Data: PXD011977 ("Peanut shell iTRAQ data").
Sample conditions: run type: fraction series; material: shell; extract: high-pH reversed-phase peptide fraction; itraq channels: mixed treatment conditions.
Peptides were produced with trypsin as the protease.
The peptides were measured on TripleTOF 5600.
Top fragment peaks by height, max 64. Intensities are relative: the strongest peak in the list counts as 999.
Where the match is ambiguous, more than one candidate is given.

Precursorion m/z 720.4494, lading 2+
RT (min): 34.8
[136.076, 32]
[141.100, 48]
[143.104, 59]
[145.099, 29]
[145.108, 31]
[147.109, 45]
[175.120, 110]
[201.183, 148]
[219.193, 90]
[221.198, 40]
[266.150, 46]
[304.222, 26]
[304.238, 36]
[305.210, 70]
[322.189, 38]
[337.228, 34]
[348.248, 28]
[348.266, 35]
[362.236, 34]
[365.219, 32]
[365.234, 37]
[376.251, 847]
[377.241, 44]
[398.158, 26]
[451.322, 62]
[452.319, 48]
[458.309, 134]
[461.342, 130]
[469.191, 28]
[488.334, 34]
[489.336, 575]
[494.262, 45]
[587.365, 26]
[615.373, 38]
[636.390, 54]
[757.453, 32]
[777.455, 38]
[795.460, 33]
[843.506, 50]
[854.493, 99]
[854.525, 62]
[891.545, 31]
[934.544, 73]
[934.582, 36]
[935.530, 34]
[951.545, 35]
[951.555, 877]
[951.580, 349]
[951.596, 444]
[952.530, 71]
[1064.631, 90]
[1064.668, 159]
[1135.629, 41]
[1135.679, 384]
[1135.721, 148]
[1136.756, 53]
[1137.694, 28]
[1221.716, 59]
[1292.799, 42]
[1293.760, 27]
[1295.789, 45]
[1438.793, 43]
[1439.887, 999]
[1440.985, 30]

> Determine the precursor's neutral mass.
1438.884 Da. Working: subtract the proton mass 1.00728 from the m/z, then multiply by 2.

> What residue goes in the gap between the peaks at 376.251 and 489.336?
It works out to 113.085, which fits leucine or isoleucine (L/I) (residue mass 113.084).

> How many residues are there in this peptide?
Number of residues: 11.

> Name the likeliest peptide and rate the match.
(itraq8)-AIPPAVEGLLR - 99%

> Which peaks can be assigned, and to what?
ion	m/z
y1	175.120
internal PPA	266.150
a1	348.248
internal PPAV	365.219
b1	376.251
y4	458.309
a2	461.342
b2	489.336
internal PPAVE	494.262
y7	757.453
y8	854.525
y9-NH3	934.544
y9	951.555
y10	1064.631
prec	1439.887

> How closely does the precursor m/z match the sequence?
Since the calculated m/z is 720.4480, the error works out to +1.9 ppm.

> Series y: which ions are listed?
y1, y4, y7, y8, y9 and y10.

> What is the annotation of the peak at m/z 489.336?
m/z 489.336, ion b2, the first 2 residues (AI), charge 1+.